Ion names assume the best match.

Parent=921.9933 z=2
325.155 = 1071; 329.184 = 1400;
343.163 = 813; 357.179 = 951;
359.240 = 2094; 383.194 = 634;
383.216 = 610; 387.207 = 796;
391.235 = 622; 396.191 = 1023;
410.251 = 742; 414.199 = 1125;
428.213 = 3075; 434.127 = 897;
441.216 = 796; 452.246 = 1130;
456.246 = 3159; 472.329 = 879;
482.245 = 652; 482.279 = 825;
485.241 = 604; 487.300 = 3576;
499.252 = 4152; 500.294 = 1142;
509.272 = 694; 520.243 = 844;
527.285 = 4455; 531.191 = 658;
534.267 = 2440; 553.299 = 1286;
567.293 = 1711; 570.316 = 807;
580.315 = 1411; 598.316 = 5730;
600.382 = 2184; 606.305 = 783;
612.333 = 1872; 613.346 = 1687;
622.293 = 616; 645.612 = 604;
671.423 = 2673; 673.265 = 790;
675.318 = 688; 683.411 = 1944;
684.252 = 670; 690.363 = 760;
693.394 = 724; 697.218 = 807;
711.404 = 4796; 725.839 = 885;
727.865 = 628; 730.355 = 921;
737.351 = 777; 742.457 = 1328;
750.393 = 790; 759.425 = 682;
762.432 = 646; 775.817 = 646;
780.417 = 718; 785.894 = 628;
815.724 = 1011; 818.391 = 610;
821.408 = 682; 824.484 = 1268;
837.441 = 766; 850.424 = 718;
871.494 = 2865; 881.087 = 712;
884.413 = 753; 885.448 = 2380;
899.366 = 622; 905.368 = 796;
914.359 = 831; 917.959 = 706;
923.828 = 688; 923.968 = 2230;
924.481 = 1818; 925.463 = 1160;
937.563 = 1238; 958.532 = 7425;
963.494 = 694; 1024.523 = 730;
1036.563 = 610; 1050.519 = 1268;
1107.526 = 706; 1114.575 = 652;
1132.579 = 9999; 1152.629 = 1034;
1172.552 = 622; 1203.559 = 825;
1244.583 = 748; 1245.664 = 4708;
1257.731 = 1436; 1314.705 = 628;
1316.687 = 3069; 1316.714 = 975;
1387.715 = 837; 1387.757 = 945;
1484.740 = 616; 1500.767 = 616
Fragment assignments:
| m/z | ion |
|---|---|
| 359.240 | y3 +AIR |
| 487.300 | y4 +Q |
| 600.382 | y5 +L |
| 671.423 | y6 +A |
| 742.457 | y7 +A |
| 871.494 | y8 +E |
| 958.532 | y9 +S |
| 1132.579 | y10 +C[+71.0371] |
| 1245.664 | y11 +L |
| 1316.687 | y12 +A |
| 343.163 | b4 |
| 456.246 | b5 +L |
| 527.285 | b6 +A |
| 598.316 | b7 +A |
| 711.404 | b8 +L |
| 885.448 | b9 +C[+71.0371] |
| 1172.552 | b12 +SEA |
| 1484.740 | b15 +ALQ |
| 1114.575 | y10-H2O |
| 325.155 | b4-H2O |
| 509.272 | b6-H2O |
| 580.315 | b7-H2O |
| 693.394 | b8-H2O |
| 683.411 | a8 |
| 357.179 | int. GADL |
ID: VGADLAALC[+71.0371]SEAALQAIR (99%)
Theoretical neutral mass: 1841.9669 Da | Precursor mass error: +2.8 ppm | Matched intensity: 49% | Backbone bonds with an ion: 12 of 17 | Source protein: Transitional endoplasmic reticulum ATPase (VCP, P55072) | Neutral mass: 1841.972 Da | Residues whose order the peaks leave open: V1-D4, A16-R18

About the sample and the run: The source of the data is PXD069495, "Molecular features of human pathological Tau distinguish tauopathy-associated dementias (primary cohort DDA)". Sample: Homo sapiens. Proteins were digested with trypsin. Spectra from timsTOF Pro.